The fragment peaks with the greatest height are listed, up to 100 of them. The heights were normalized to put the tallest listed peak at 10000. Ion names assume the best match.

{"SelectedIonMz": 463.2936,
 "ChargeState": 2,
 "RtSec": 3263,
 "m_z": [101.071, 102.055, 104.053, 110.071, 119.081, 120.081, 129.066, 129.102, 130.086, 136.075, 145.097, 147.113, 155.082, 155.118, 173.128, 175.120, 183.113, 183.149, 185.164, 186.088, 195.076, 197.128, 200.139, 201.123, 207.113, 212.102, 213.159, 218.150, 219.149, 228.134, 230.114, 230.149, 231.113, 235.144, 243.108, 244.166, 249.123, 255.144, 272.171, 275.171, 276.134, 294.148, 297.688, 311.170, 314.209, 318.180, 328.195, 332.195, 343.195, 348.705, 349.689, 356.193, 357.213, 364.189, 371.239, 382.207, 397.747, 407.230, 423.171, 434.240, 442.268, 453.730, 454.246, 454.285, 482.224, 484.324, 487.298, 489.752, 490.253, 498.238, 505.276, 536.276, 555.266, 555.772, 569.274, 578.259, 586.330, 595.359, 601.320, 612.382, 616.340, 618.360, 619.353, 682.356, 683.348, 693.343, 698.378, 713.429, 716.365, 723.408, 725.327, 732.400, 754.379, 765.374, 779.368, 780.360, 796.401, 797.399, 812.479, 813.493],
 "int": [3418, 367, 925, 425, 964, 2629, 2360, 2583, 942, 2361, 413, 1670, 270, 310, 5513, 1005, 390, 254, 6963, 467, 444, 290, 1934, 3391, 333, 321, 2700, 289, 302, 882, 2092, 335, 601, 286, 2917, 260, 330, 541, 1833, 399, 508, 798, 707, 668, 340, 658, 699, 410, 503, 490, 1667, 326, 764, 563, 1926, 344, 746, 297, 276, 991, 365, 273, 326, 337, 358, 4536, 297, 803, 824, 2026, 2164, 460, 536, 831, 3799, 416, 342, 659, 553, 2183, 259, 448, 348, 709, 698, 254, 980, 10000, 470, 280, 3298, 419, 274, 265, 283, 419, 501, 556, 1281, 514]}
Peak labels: 175.12 y1 | 272.17 y2 | 371.24 y3 | 484.32 y4 | 612.38 y5 | 713.43 y6 | 213.16 b2 | 314.21 b3 | 442.27 b4 | 255.14 y2-NH3 | 595.36 y5-NH3 | 348.71 y6-NH3²⁺ | 397.75 y7-H2O²⁺ | 185.16 a2 | 454.29 precursor-H2O²⁺ | 343.20 internal TQI | 101.07 imm Q
Peptide candidates:
1. LVTQIVPR (0.99)
PTMs: none; Chemical formula: C42H76N12O11; Monoisotopic mass: 924.5757 Da; Precursor mass error: -3.2 ppm; Cleavages seen: 6 of 7; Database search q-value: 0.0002; Source protein: N-acetylmuramic acid 6-phosphate etherase (murQ, A0A139KUQ4); Protein positions: 49-56; Species: Bacteroides intestinalis
Probable co-eluting peptide: GANIAGFM[Oxidation]K/2 at m/z 462.73, with 129.07 b2 | 147.11 y1 | 243.11 b3 | 294.15 y2 | 356.19 b4 | 498.24 y4 | 569.27 y5 | 682.36 y6 | 796.40 y7

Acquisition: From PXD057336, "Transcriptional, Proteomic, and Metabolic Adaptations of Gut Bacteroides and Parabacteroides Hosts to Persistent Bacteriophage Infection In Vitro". Peptides were produced with trypsin as the protease. Fragmentation was carried out by HCD, with Orbitrap Exploris 480 as the instrument.